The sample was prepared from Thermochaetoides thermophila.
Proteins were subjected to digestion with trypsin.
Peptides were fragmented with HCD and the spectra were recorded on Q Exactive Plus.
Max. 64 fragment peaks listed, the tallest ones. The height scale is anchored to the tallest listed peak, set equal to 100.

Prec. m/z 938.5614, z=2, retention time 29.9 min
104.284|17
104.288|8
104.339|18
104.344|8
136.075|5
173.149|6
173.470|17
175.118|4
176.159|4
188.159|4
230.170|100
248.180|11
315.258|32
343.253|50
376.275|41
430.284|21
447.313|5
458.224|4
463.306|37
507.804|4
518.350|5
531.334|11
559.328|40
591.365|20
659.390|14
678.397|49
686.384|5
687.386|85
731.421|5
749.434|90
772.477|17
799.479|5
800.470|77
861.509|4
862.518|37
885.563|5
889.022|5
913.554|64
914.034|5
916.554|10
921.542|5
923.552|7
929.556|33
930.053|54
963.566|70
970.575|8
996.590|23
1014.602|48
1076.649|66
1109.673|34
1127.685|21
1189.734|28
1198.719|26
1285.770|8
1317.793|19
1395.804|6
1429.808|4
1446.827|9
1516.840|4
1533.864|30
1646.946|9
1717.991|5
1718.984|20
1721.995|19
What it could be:
* (tmt)-ISEQILTIASQSK(tmt), probability 0.99
Mods: a TMT 6/10/11-plex tag on the N-terminus and a TMT 6/10/11-plex tag on K13
Explained intensity: 85%
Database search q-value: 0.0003
Taxon: Chaetomium thermophilum
Stretches of unproven order: none
Assignments:
cleaved tag 230.170
a1 315.258
b1 343.253
y1 376.275
b2 430.284
internal-SEQI 458.224
y2 463.306
a3 531.334
b3 559.328
y3 591.365
a4 659.390
y4 678.397
b4 687.386
y5-H2O 731.421
y5 749.434
a5 772.477
b5 800.470
y6 862.518
a6 885.563
b6 913.554
precursor-H2O 2+ 929.556
precursor-NH3 2+ 930.053
y7 963.566
b7-H2O 996.590
b7 1014.602
y8 1076.649
b8-H2O 1109.673
b8 1127.685
y9 1189.734
b9 1198.719
y10 1317.793
b11-H2O 1395.804
y11-NH3 1429.808
y11 1446.827
y12-NH3 1516.840
y12 1533.864